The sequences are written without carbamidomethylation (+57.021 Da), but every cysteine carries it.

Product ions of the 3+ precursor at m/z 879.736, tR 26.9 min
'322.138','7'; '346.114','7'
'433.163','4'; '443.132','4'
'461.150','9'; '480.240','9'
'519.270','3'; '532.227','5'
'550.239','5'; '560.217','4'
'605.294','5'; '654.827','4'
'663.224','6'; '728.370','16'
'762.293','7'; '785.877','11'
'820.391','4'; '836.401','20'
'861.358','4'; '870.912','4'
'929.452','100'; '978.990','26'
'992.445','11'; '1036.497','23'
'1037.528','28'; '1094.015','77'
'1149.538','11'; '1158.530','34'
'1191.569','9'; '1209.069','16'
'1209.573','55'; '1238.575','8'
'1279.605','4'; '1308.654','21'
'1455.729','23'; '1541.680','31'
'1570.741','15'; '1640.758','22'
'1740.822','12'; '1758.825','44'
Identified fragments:
- 480.240: y4
- 1037.528: y9
- 519.270: y9^2
- 1209.573: y11 +GD
- 605.294: y11^2
- 1308.654: y12 +V
- 654.827: y12^2
- 1455.729: y13 +F
- 728.370: y13^2
- 1570.741: y14 +D
- 785.877: y14^2
- 836.401: y15^2 +T
- 1758.825: y16 +S
- 929.452: y17^2 +V
- 978.990: y18^2 +V
- 1036.497: y19^2 +D
- 1094.015: y20^2 +D
- 1158.530: y21^2 +E
- 1209.069: y22^2 +T
- 322.138: b3 +GYT
- 1191.569: y11-18
- 1740.822: y16-18
- 870.912: y16-18^2
- 1149.538: y21-18^2
- 663.224: b6-18
- 762.293: b7-18
- 861.358: b8-18
- 461.150: int TEDD
Best hit: GYTEDDVVSTDFVGDNRSSIFDAK, 99%
Modifications: none | Elemental formula: C113H169N29O44 | Theoretical neutral mass: 2636.1878 Da

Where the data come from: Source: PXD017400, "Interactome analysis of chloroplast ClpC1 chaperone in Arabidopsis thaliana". Sampled organism(s): Arabidopsis thaliana. Recorded for this sample: material: rosette leaf, StrepTactin affinity eluate. The peptides come from proteins digested with trypsin. Analysis was carried out on Q Exactive.